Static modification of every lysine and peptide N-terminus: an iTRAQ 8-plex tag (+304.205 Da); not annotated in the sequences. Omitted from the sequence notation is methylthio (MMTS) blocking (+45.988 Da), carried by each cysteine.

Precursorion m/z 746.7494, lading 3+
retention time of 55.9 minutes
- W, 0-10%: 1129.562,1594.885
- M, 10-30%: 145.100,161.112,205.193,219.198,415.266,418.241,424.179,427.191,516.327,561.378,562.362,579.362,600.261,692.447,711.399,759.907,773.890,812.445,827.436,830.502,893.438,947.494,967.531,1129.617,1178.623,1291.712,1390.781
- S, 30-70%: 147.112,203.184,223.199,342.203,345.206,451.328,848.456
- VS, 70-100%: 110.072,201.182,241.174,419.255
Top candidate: NPQGFVLSLCHLQK (confidence 99%)
Modifications: only the fixed ones | Molecular formula: C86[13C]14H164N26[15N]2O25S2 | Precursor mass error: -0.5 ppm | Intensity explained: 26% | Cleavages seen: 7 of 13 | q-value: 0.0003 | Residues whose order the peaks leave open: P2-Q3, G4-F5, S8-C10, L12-K14
Fragment annotation: 415.266 (y4++), 1178.623 (y7), 1291.712 (y8), 1390.781 (y9), 1594.885 (y11), 419.255 (b1), 848.456 (b5), 773.890 (b11++), 1129.617 (b8-H2O), 110.072 (H immonium)

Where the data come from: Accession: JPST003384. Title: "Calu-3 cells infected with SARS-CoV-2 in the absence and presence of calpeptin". The sample comes from Homo sapiens. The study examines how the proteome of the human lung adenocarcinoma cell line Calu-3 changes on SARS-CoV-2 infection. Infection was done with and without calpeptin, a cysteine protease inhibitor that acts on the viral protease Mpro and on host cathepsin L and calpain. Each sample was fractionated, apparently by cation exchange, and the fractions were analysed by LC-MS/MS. The protein sample was treated with trypsin for digestion. The data come from TripleTOF 5600.